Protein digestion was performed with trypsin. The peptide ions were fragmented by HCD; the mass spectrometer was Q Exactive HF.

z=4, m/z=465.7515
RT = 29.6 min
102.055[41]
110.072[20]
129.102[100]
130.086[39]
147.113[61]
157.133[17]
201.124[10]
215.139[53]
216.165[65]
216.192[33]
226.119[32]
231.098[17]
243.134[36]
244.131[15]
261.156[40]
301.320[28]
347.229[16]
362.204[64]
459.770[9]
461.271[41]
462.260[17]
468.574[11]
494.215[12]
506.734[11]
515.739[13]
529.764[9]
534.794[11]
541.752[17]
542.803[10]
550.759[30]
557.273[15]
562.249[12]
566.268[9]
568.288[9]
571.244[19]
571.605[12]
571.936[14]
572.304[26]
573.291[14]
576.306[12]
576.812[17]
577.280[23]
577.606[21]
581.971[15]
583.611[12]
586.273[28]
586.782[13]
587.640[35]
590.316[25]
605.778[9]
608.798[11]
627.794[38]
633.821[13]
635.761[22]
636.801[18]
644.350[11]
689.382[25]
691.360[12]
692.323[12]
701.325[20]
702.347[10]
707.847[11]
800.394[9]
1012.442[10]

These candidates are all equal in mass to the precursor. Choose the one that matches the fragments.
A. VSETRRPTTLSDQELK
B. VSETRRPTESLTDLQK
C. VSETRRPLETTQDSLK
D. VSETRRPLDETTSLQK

Choice C (VSETRRPLETTQDSLK).

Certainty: very strong
Matched peaks: 102.055: imm. E | 129.102: y1-H2O | 130.086: y1-NH3 | 147.113: y1 | 347.229: y3 | 461.271: b8-H2O(2+) | 462.260: y4 | 534.794: b9(2+) | 572.304: y5-H2O | 573.291: b5 | 576.306: b10-H2O(2+) | 576.812: b10-NH3(2+) | 587.640: y15(3+) | 590.316: y5 | 644.350: y11(2+) | 691.360: y6